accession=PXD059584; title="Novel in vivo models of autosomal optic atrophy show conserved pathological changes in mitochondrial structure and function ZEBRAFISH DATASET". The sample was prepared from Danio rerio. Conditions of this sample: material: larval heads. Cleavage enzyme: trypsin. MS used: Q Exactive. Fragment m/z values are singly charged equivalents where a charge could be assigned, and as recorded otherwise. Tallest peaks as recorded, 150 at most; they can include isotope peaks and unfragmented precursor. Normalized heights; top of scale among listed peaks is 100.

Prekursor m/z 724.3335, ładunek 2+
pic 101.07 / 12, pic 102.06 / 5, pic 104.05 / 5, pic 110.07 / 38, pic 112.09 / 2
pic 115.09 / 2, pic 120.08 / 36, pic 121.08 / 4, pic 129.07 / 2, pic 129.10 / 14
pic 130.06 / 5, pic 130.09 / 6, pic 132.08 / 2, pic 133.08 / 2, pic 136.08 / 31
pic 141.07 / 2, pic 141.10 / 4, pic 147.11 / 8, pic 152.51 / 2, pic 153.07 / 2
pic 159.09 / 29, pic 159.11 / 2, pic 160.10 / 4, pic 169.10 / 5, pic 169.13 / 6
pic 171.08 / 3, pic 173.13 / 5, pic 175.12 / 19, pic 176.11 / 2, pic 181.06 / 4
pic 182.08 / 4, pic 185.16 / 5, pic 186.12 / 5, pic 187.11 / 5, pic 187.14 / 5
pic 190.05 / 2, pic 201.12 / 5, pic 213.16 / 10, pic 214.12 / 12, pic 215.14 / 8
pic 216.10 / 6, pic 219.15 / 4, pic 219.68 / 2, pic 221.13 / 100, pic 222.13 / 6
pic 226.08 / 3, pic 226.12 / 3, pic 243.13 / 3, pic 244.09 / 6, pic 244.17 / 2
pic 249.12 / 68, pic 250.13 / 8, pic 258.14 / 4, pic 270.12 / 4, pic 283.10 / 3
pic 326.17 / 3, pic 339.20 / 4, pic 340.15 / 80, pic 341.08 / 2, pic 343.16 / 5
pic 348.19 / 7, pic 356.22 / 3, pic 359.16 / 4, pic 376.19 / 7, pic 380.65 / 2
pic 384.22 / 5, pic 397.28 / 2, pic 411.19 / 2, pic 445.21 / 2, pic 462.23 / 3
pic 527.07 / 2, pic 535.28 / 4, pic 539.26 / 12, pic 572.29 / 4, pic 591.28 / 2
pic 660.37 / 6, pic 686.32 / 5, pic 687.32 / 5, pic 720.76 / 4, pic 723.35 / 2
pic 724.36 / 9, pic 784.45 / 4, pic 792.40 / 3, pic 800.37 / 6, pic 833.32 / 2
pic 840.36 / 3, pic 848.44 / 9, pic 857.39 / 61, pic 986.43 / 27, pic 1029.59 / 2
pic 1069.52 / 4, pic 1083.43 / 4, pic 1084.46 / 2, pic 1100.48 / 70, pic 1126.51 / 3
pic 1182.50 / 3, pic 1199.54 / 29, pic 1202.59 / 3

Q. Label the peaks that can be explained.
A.
175.12,y1 +R
376.19,y3 +NS
539.26,y4 +Y
800.37,y6 +NF
857.39,y7 +G
986.43,y8 +E
1100.48,y9 +N
1199.54,y10 +V
249.12,b2 +TF
348.19,b3 +V
462.23,b4 +N
591.28,b5 +E
359.16,y3-NH3
840.36,y7-NH3
445.21,b4-NH3
221.13,a2
186.12,VN-CO internal
214.12,VN internal
216.10,NE-CO internal
226.08,NE-H2O internal
244.09,NE internal
343.16,VNE internal
102.06,E immonium
112.09,R-NH3 immonium
120.08,F immonium
136.08,Y immonium
121.08,F immonium 13C
222.13,a2 13C
250.13,b2 13C

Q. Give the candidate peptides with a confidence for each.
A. TFVNEGNFYNSR
Confidence: confident, 99%

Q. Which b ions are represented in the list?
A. b2, b3, b4 and b5.

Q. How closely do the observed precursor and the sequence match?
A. Taking 724.3337 as the calculated m/z, the error equals -0.2 ppm.